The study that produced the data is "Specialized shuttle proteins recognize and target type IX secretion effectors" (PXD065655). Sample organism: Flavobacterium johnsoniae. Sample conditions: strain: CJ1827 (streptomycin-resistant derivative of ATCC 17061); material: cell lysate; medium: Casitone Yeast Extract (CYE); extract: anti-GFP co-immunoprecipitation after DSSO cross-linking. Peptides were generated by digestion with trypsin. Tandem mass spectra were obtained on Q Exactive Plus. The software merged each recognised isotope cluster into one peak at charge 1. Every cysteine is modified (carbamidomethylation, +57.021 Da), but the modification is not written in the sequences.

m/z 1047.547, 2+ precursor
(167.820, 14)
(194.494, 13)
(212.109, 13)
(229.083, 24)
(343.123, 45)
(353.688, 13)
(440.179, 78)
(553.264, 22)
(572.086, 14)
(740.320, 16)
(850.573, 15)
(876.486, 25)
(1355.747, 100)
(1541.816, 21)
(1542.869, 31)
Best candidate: (fo)-EANPLWGETSTLVVAHTLK (40%)
Fragment ions:
(167.820, 14) <?>
(194.494, 13) <?>
(212.109, 13) <?>
(229.083, 24) <b2>
(343.123, 45) <b3>
(353.688, 13) <?>
(440.179, 78) <b4>
(553.264, 22) <b5>
(572.086, 14) <?>
(740.320, 16) <?>
(850.573, 15) <?>
(876.486, 25) <y16 2+>
(1355.747, 100) <y13>
(1541.816, 21) <y14>
(1542.869, 31) <?>